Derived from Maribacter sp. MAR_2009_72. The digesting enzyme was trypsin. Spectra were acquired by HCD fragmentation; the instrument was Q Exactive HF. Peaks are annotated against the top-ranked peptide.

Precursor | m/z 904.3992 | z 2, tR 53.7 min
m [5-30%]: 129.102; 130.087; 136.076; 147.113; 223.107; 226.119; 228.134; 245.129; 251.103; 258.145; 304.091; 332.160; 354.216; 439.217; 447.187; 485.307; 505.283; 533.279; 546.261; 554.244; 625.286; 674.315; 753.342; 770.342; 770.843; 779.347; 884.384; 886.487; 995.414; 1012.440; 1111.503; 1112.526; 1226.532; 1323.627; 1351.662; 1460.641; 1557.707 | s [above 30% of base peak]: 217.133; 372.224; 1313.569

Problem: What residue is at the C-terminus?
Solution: K, that is, lysine.

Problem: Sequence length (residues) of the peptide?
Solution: The peptide is 15 residues long.

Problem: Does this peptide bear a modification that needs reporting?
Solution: Modifications to report: none.

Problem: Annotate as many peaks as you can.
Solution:
y1-H2O 129.102
y1-NH3 130.087
immonium Y 136.076
y1 147.113
int. PF-CO 217.133
a2 223.107
int. VQ 228.134
int. PF 245.129
b2 251.103
y2-H2O 258.145
int. SPF 332.160
y3 439.217
int. PFSD 447.187
y4 554.244
y5 625.286
int. PFSDVQ 674.315
y6 753.342
y13-H2O^2+ 770.342
y13-NH3^2+ 770.843
y13^2+ 779.347
y7 884.384
y8-NH3 995.414
y8 1012.440
y9 1111.503
y10 1226.532
y11 1313.569
y12 1460.641
y13 1557.707

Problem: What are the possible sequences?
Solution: {"YSPFSDVQMQADYEK": "99%"}

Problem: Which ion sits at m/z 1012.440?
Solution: The peak at m/z 1012.440 is assigned to y8, which represents the last 8 residues (QMQADYEK), charge 1+.

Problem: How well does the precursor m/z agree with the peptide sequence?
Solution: That is an error of +3.7 ppm, since the calculated m/z is 904.3958.

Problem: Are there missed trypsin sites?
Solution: None were missed.

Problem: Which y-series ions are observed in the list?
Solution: y1, y3, y4, y5, y6, y7, y8, y9, y10, y11, y12 and y13.